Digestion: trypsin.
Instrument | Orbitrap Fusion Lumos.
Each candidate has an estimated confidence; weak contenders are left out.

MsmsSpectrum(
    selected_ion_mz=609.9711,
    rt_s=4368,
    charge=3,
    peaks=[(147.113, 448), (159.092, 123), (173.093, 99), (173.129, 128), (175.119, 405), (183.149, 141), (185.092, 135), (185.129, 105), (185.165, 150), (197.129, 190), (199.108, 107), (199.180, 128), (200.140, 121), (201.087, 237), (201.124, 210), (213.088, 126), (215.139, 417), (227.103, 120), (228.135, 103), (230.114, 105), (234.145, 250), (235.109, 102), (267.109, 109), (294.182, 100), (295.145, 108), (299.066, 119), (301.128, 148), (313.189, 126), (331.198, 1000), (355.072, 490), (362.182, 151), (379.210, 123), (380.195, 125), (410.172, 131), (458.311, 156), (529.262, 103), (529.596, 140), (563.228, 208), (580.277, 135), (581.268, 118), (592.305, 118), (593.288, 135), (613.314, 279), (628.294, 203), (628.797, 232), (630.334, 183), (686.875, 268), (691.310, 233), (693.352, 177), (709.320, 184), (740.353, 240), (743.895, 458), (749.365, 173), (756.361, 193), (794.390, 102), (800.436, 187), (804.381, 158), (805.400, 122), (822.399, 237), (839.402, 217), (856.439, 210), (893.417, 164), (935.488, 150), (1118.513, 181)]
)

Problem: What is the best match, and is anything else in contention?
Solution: EIHEEALLHYFDPSK, 0.99

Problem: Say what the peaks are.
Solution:
147.113  y1
215.139  a2
234.145  y2
313.189  y3-H2O
331.198  y3
362.182  b3-H2O
380.195  b3
529.262  y13 3+
529.596  y13 3+ M+1
563.228  internal HYFD
593.288  y5
691.310  b6-H2O
709.320  b6
740.353  b12-H2O 2+
749.365  b12 2+
756.361  y6
804.381  b7-H2O
822.399  b7
893.417  y7
935.488  b8